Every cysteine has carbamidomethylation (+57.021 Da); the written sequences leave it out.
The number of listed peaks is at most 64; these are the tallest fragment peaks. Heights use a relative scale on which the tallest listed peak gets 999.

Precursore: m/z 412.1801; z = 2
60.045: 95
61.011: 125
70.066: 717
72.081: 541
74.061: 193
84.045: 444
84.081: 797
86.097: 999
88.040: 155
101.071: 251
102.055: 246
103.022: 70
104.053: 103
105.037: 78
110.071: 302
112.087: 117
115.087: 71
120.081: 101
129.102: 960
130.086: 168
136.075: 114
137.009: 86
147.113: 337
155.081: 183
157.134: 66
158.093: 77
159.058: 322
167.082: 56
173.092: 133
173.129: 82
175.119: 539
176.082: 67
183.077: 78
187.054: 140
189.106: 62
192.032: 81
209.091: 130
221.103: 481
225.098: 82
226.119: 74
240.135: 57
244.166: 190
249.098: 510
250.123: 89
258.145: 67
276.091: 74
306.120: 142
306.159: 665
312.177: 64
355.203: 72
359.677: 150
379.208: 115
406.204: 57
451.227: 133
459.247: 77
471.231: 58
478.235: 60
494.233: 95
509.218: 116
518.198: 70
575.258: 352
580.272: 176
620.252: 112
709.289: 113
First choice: [Gln->pyro-Glu]-QHGPDMR
Reliability: good
PTMs: cyclisation to pyroglutamate on the N-terminus
Intensity explained: 37%
Bond coverage: 4 of 6
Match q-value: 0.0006
Source protein: Actin binding LIM protein 1 (ABLIM1, A0A1D5RFM5)
Taxon: Macaca mulatta
Precursor neutral mass: 822.346 Da
Order taken from the database: Q1-H2, P4-D5
Marked peaks:
ion	m/z
y1 +R	175.119
y2 +M	306.159
y5 +GPD	575.258
b2 +[Gln->pyro-Glu]-QH	249.098
b3 +G	306.120
b5 +PD	518.198
y1-17	158.093
a1	84.045
a2	221.103
Imm-P	70.066
Imm-D	88.040
Imm-Q	101.071
Imm-M	104.053
Imm-H	110.071
Imm-R-17	112.087

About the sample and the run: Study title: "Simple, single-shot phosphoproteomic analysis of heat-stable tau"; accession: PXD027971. Species in the dataset: Macaca mulatta and Rattus norvegicus. Heat-stable (boiled, high salt, beta-mercaptoethanol) brain lysate; DTT or TCEP reduction, iodoacetamide alkylation, trypsin digestion, C18 desalting; total or TiO2-enriched phosphopeptides; nanoAcquity C18 140 min gradient, Q Exactive Plus, top-20 DDA HCD. Recorded for this sample: material: dorsolateral prefrontal cortex; time: 28.6 years of age; age group: aged; extract: heat-stable fraction, total lysate (unenriched). Digestion of the proteins employed trypsin.